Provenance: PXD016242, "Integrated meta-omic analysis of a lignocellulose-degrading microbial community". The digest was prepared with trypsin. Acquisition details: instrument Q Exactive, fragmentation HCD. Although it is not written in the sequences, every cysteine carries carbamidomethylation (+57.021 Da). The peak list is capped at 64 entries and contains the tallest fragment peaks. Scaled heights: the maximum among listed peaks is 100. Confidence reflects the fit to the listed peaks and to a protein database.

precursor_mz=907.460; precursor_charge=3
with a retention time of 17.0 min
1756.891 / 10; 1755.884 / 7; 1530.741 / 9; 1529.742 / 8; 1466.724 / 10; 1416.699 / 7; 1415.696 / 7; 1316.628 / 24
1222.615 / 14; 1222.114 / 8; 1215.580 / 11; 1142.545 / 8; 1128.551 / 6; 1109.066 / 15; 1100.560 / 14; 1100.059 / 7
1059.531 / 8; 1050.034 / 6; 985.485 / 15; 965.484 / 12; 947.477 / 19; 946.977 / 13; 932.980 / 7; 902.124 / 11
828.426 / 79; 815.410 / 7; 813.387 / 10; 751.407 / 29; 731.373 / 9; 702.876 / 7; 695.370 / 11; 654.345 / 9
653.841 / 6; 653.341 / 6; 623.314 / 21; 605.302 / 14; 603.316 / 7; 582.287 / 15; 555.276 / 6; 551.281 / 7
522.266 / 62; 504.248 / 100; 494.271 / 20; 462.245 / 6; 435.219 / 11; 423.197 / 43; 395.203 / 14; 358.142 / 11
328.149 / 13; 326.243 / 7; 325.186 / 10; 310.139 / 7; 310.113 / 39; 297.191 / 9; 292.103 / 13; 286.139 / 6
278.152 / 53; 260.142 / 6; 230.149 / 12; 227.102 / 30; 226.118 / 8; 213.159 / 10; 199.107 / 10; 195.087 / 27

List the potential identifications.
HGDLVTKPETLNVTSYHPGAVPEMK - firm, 99%

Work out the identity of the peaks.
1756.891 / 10 [b16 M+1]; 1755.884 / 7 [b16]; 1530.741 / 9 [y14 M+1]; 1529.742 / 8 [y14]; 1466.724 / 10 [?]; 1416.699 / 7 [y13 M+1]; 1415.696 / 7 [y13]; 1316.628 / 24 [y12]
1222.615 / 14 [b23++ M+1]; 1222.114 / 8 [b23++]; 1215.580 / 11 [y11]; 1142.545 / 8 [?]; 1128.551 / 6 [y10]; 1109.066 / 15 [b21++]; 1100.560 / 14 [b21-NH3++]; 1100.059 / 7 [y20++]
1059.531 / 8 [b20++]; 1050.034 / 6 [?]; 985.485 / 15 [y18++]; 965.484 / 12 [y9]; 947.477 / 19 [y9-H2O]; 946.977 / 13 [b17++]; 932.980 / 7 [?]; 902.124 / 11 [?]
828.426 / 79 [y8]; 815.410 / 7 [?]; 813.387 / 10 [?]; 751.407 / 29 [b7]; 731.373 / 9 [y7]; 702.876 / 7 [b13++]; 695.370 / 11 [?]; 654.345 / 9 [internal-PETLNV]
653.841 / 6 [b12++ M+1]; 653.341 / 6 [b12++]; 623.314 / 21 [b6]; 605.302 / 14 [b6-H2O]; 603.316 / 7 [y5]; 582.287 / 15 [?]; 555.276 / 6 [internal-PETLN]; 551.281 / 7 [internal-PGAVPE]
522.266 / 62 [b5]; 504.248 / 100 [y4]; 494.271 / 20 [a5]; 462.245 / 6 [?]; 435.219 / 11 [?]; 423.197 / 43 [b4]; 395.203 / 14 [a4]; 358.142 / 11 [internal-PEM]
328.149 / 13 [internal-PET]; 326.243 / 7 [?]; 325.186 / 10 [internal-PGAV]; 310.139 / 7 [internal-PET-H2O]; 310.113 / 39 [b3]; 297.191 / 9 [?]; 292.103 / 13 [b3-H2O]; 286.139 / 6 [internal-GDL]
278.152 / 53 [y2]; 260.142 / 6 [y2-H2O]; 230.149 / 12 [internal-TK]; 227.102 / 30 [internal-PE]; 226.118 / 8 [internal-PGA]; 213.159 / 10 [internal-LV]; 199.107 / 10 [internal-PE-CO]; 195.087 / 27 [b2]

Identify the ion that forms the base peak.
The peak at m/z 504.248 belongs to y4, i.e. the last 4 residues (PEMK), charge 1+.

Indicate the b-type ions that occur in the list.
b2, b3, b4, b5, b6, b7, b12, b13, b16, b17, b20, b21 and b23.

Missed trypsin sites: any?
Missed sites: 0.